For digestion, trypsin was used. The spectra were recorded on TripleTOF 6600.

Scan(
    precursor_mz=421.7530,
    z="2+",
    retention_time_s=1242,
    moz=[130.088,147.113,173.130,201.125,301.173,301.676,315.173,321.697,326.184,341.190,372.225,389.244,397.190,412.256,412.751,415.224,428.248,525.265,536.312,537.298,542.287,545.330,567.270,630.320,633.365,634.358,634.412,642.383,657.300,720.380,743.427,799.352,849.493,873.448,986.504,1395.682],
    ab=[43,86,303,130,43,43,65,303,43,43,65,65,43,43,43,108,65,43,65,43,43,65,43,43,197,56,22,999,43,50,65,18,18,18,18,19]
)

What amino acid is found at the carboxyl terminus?
Lysine (K)

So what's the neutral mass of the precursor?
Evaluating 2 × (m/z − 1.00728) gives 841.491 Da.

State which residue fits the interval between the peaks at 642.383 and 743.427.
The gap is 101.044, which matches threonine (T), residue mass 101.048.

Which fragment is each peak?
147.113 is y1 +K, 545.330 is y5, 642.383 is y6 +P, 321.697 is y6++, 743.427 is y7 +T, 372.225 is y7++, 201.125 is b2 +VT, 130.088 is y1-NH3, 173.130 is a2, 412.751 is prec-H2O++

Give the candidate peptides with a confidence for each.
1) VTPDIAVK, probability 90%

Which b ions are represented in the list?
b2.